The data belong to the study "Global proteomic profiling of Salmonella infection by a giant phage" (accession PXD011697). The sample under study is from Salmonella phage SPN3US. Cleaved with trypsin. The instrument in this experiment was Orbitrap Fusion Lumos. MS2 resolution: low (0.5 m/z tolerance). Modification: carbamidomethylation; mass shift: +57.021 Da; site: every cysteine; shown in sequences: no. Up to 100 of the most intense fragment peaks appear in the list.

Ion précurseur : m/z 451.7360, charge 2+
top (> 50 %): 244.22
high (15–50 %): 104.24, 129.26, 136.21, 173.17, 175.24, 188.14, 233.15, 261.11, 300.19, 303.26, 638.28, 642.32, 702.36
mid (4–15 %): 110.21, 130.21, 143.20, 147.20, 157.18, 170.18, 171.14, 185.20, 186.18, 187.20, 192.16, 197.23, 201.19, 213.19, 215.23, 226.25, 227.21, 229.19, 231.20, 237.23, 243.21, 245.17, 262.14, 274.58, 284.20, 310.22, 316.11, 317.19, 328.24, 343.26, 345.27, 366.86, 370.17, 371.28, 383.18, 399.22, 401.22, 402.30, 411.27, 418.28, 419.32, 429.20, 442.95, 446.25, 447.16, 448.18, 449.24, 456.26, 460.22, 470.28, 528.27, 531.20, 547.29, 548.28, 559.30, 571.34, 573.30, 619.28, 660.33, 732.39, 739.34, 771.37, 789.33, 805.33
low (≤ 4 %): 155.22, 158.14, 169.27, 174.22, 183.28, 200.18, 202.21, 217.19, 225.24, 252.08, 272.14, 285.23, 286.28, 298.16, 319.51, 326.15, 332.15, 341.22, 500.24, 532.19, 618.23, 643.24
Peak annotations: y1+ 147.20, y2-H2O+ 226.25, a2+ 233.15, y2+ 244.22, b2+ 261.11, b3+ 332.15, y3+ 343.26, b4-H2O+ 429.20, precursor-H2O++ 442.95, y4+ 456.26, y5+ 571.34, y6+ 642.32, y6+ 13C 643.24, y7+ 771.37
First choice: MEADLVPK
Certainty: 99%
Formula: C39H67N9O13S
Error: -0.5 ppm
Backbone bonds with an ion: 7 of 7
Precursor neutral mass: 901.457 Da